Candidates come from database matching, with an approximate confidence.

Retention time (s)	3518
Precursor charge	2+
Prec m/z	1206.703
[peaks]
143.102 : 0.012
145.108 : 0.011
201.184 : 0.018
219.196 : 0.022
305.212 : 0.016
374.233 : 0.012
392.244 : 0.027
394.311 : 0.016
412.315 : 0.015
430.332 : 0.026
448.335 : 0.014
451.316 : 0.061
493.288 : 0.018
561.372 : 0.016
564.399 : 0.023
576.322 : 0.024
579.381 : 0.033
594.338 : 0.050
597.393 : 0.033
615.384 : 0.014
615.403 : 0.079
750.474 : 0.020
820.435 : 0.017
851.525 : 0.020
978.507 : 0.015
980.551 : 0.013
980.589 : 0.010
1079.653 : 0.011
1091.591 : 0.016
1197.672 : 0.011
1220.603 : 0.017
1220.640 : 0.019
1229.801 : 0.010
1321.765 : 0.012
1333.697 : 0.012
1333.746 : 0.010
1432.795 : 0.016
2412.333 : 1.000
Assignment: [iTRAQ8plex]-STTPESAIEIVETWLK[iTRAQ8plex] - 0.99
Modified residues: an iTRAQ 8-plex tag on the N-terminus and an iTRAQ 8-plex tag on K16
Formula: C95[13C]14H178N24[15N]2O34
Monoisotopic mass: 2411.3409 Da
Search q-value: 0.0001
Annotated peaks:
305.212  cleaved tag
392.244  b1
451.316  y1
493.288  b2
564.399  y2
576.322  b3-H2O
594.338  b3
750.474  y3
820.435  b5
851.525  y4
978.507  b7
980.589  y5
1079.653  y6
1091.591  b8
1197.672  precursor-H2O(2+)
1220.640  b9
1321.765  y8
1333.697  b10
1432.795  b11
2412.333  precursor

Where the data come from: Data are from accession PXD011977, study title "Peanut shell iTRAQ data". Source species: Arachis hypogaea. Sample details: run type: fraction series; material: shell; extract: high-pH reversed-phase peptide fraction; itraq channels: mixed treatment conditions. Protease for the digest: trypsin. For these measurements the instrument was TripleTOF 5600.